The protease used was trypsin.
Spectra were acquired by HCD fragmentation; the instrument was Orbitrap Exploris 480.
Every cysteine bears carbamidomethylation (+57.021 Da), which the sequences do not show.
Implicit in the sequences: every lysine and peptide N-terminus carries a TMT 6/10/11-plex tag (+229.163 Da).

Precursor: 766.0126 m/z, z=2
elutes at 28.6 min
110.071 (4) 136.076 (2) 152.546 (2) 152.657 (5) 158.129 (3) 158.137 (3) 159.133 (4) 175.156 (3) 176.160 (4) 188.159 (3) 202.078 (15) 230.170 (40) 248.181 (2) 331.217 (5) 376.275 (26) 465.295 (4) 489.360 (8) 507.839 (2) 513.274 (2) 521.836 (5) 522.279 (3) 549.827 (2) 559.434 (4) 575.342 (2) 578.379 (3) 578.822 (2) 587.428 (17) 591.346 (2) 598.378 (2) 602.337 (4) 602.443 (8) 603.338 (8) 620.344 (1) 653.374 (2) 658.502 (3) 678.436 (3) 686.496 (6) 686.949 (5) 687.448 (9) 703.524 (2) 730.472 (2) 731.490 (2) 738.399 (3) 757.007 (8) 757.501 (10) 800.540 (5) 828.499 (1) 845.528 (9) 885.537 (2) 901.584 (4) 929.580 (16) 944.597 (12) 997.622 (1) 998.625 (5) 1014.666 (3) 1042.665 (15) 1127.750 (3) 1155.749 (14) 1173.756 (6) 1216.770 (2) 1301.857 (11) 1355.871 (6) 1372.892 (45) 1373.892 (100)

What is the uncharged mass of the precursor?
Evaluating 2 × (m/z − 1.00728) gives 1530.011 Da.

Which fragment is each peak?
230.170	whole tag
376.275	y(1)+
465.295	b(4)++
489.360	y(2)+
521.836	b(5)++
559.434	a(1)+
578.379	b(6)++
587.428	b(1)+
602.443	y(3)+
658.502	a(2)+
686.496	b(2)+
731.490	y(4)+
757.007	p-H2O++
757.501	p-NH3++
800.540	b(3)+
828.499	y(5)-NH3+
845.528	y(5)+
901.584	a(4)+
929.580	b(4)+
944.597	y(6)+
1014.666	a(5)+
1042.665	b(5)+
1127.750	a(6)+
1155.749	b(6)+

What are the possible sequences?
KVNELLK
Reliability: high, 99%
Close rivals: none close

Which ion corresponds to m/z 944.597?
At m/z 944.597: y(6)+, corresponding to the last 6 residues (VNELLK), charge 1+.

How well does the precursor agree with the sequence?
The error is -0.5 ppm relative to the theoretical m/z of 766.0130.

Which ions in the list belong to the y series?
y1, y2, y3, y4, y5 and y6.

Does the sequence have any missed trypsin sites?
The count is 1, after K1.